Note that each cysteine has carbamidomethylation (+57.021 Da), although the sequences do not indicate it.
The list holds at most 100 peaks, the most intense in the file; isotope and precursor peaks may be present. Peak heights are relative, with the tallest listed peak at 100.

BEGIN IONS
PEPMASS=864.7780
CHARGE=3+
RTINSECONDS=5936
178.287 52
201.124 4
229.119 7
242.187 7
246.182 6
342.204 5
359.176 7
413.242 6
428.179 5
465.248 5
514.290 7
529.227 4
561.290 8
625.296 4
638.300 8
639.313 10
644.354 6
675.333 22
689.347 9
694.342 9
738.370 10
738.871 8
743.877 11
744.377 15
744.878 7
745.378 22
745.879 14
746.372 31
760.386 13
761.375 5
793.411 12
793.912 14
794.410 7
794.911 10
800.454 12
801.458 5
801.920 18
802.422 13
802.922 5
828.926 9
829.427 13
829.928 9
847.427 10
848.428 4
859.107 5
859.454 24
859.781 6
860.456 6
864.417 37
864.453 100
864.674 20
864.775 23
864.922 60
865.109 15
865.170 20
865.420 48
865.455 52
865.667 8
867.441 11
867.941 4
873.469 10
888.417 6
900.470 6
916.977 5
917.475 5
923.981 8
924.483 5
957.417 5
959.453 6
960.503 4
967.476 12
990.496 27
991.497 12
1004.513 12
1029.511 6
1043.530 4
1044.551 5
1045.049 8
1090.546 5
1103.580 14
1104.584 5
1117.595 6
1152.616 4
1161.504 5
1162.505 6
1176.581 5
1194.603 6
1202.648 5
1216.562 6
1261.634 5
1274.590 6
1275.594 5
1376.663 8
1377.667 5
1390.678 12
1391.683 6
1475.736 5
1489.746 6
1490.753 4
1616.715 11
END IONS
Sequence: LDIATGETVE(+14.02)FAEVLMIANGEEVK [possible] / LDIATGE(+14.02)TVEFAEVLMIANGEEVK [unlikely] / LDIATGETVEFAE(+14.02)VLMIANGEEVK [unlikely]
Protein: Large ribosomal subunit protein bL21 (rplU, P0AG49)
Protein positions: 25-48
Measured neutral mass: 2591.312 Da
Marked peaks for the first candidate:
- a2, 201.124
- b2, 229.119
- y2, 246.182
- b3, 342.204
- b4, 413.242
- b5, 514.290
- y5, 561.290
- y6, 675.333
- y7, 746.372
- parent-NH3(3+), 859.107
- y8, 859.454
- y8 13C, 860.456
- parent(3+), 864.775
- parent(3+) 13C, 865.109
- b9, 900.470
- y9, 990.496
- y9 13C, 991.497
- b10, 1043.530
- y20(2+), 1090.546
- y10, 1103.580
- y10 13C, 1104.584
- y11, 1202.648
- b12, 1261.634
- b13, 1390.678
- b13 13C, 1391.683
- b14, 1489.746
- b14 13C, 1490.753

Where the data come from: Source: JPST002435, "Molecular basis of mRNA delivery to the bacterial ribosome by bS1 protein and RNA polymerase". Species sampled: Escherichia coli. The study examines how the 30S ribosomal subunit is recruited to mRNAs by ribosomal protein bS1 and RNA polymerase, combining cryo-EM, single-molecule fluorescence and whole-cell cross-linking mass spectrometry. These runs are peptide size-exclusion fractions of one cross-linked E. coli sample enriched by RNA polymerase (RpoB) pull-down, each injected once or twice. Sample details: fraction: peptide SEC fraction 6. Peptides were generated by digestion with trypsin. The measurements used Orbitrap Fusion Lumos as the mass spectrometer and HCD for fragmentation.